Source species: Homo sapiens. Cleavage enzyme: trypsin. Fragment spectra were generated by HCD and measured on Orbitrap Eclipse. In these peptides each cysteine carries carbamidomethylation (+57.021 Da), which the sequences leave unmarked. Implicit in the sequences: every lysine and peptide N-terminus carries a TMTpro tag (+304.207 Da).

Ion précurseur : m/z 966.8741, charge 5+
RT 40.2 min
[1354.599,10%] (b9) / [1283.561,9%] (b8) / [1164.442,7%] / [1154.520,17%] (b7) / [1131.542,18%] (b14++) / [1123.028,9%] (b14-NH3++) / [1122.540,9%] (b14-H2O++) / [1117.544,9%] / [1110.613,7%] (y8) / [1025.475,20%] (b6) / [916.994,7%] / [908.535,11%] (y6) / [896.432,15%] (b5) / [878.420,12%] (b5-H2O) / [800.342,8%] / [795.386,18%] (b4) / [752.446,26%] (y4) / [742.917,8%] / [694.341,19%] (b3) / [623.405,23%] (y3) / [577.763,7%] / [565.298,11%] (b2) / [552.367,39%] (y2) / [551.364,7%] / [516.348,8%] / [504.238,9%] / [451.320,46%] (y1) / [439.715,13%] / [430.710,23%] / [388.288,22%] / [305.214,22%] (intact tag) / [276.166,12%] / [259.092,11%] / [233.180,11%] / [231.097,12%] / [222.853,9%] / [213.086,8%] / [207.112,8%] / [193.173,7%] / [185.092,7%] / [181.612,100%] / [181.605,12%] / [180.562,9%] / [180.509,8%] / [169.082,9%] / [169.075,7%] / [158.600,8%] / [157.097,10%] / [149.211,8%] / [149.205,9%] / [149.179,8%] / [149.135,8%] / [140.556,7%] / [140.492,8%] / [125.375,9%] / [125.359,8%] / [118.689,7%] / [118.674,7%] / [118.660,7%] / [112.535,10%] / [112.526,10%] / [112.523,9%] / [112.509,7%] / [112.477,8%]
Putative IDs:
1. EMETTEEEANMETKPTGAQATDTETTGVEAMGVEATK, 0.90
PTMs: only the fixed ones | Calculated mass: 4829.3238 Da | Mass error: +2.1 ppm | Bond coverage: 15 of 36 | Protein match: Ankyrin repeat domain-containing protein 24 (ANKRD24, Q8TF21) | Residues: 608-644 | Protein's organism: Homo sapiens | Neutral mass: 4829.334 Da | Stretches of unproven order: E1-M2, N10-K14, P15-E29, A30-M31, G32-V33